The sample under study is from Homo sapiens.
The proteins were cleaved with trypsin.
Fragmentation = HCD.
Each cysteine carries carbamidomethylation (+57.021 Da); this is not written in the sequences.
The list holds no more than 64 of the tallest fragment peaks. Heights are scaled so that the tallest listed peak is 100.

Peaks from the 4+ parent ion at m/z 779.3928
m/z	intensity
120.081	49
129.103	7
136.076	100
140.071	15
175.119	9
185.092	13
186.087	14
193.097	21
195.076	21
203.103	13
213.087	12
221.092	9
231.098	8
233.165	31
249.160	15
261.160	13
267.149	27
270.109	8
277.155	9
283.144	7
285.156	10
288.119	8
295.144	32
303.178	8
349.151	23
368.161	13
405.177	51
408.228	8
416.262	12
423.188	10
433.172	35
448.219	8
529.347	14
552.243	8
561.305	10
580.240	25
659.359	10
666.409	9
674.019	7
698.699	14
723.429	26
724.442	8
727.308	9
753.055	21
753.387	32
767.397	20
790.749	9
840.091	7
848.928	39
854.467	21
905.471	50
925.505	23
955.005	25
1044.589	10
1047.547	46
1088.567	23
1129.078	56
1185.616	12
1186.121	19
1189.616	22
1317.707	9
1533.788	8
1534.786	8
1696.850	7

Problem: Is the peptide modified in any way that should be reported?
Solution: None to report.

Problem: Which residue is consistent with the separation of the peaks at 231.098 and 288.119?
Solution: The difference is 57.021, which corresponds to glycine (G), residue mass 57.021.

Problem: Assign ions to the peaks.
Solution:
y1	175.119
y2	303.178
y3	416.262
y4	529.347
y5	666.409
y6	723.429
y7	854.467
y8	925.505
y9	1088.567
y10	1189.616
y11	1317.707
y11++	659.359
y13	1533.788
y13++	767.397
y14	1696.850
y14++	848.928
y15++	905.471
y16++	955.005
y18++	1047.547
y18+++	698.699
y19++	1129.078
y19+++	753.055
y20++	1185.616
y20+++	790.749
b2	231.098
b3	288.119
b2-H2O	213.087
b3-H2O	270.109
b4-H2O	433.172
b5-H2O	580.240
b6-H2O	727.308
a2	203.103
int. GQ	186.087
int. GY-CO	193.097
int. GY	221.092
int. FI-CO	233.165
int. IY-CO	249.160
int. FI	261.160
int. FF-CO	267.149
int. IY	277.155
int. GQV	285.156
int. FF	295.144
int. YGQ	349.151
int. GYF	368.161
int. FFI	408.228
int. YGQV	448.219
Imm-F	120.081
Imm-Y	136.076
y19+++ isotope	753.387
y20++ isotope	1186.121
y13 isotope	1534.786

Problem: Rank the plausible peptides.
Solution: ETGYFFIYGQVLYTDKTYAMGHLIQR
Match confidence: 0.99
Alternative assignments: none close